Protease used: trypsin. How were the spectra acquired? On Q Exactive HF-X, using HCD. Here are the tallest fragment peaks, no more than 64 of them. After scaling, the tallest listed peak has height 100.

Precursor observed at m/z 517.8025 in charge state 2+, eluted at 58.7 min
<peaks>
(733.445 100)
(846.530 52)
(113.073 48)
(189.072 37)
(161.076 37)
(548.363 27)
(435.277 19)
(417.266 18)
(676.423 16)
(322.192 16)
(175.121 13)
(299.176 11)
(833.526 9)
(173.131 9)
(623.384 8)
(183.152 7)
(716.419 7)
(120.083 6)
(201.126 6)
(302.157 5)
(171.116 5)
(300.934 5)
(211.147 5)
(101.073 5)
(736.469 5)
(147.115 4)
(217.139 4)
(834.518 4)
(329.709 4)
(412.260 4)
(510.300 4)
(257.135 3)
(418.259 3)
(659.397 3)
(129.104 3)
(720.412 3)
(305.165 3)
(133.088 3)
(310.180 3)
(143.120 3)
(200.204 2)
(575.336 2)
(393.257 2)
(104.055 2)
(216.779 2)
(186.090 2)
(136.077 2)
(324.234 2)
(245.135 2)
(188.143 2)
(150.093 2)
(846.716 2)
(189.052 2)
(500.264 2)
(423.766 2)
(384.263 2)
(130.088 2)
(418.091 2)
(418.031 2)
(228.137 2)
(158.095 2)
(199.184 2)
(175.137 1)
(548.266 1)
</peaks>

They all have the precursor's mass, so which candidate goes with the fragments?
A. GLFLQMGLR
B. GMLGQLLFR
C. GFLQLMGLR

It's B: GMLGQLLFR. Count of matched b and y ions: 2 for A, 10 for B and 1 for C.

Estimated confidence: 0.99
Fragment ions: Q immonium (101.07); M immonium (104.06); F immonium (120.08); int. LG-CO (143.12); y1-NH3 (158.10); a2 (161.08); int. LG (171.12); y1 (175.12); int. GQ (186.09); b2 (189.07); int. ML-CO (217.14); int. ML (245.14); int. LGQ (299.18); b3 (302.16); y2-NH3 (305.17); y2 (322.19); int. LGQL (412.26); y3-H2O (417.27); y7²⁺ (423.77); y3 (435.28); y4 (548.36); y5-NH3 (659.40); y5 (676.42); y6-NH3 (716.42); y6 (733.45); y7 (846.53)